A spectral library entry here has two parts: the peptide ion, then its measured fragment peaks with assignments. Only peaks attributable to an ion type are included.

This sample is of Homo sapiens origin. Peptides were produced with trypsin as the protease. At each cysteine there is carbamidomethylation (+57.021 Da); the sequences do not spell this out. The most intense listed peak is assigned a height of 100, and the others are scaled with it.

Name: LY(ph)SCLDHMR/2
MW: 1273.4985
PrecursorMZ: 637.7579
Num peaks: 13
357.125 2 b2
444.152 3 b3
450.700 3 y7-H2O^2+
558.246 7 y4
572.709 2 y8-NH3^2+
576.190 2 a4
604.187 2 b4
671.332 2 y5
831.365 4 y6
918.397 16 y7
969.344 2 b7
1161.424 16 y8
1274.509 100 p
Confidence: confident